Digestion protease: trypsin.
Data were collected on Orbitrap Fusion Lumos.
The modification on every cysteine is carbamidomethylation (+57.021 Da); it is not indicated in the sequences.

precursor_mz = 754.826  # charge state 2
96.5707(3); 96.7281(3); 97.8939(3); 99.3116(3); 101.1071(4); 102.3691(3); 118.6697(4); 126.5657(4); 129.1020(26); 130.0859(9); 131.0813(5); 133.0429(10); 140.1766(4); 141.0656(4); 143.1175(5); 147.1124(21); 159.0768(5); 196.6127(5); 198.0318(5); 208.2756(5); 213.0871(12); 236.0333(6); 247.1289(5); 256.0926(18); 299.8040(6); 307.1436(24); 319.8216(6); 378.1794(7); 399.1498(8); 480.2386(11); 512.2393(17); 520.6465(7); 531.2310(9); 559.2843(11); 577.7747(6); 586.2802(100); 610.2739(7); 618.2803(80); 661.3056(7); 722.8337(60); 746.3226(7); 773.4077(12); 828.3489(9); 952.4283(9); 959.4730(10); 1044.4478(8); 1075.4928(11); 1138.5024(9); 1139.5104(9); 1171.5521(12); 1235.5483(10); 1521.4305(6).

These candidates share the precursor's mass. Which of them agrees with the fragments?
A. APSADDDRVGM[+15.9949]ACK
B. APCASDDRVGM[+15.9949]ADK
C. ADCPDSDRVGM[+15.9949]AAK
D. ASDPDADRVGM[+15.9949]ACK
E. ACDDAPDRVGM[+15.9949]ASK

Select D (ASDPDADRVGM[+15.9949]ACK).

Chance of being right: 99%
Peak annotations: 101.1071 imm(K) | 129.1020 y1-H2O | 130.0859 y1-NH3 | 131.0813 a2 | 133.0429 imm(C(cam)) | 141.0656 b2-H2O | 147.1124 y1 | 159.0768 b2 | 256.0926 b3-H2O | 307.1436 y2 | 378.1794 y3 | 399.1498 internal DPDA | 480.2386 y9-CH4SO^2+ | 512.2393 y9^2+ | 586.2802 y11-CH4SO^2+ | 618.2803 y11^2+ | 746.3226 p-NH3^2+ | 773.4077 y7-CH4SO | 828.3489 b8 | 952.4283 y8 | 959.4730 y9-CH4SO | 1138.5024 y10 | 1139.5104 y10 isotope | 1171.5521 y11-CH4SO | 1235.5483 y11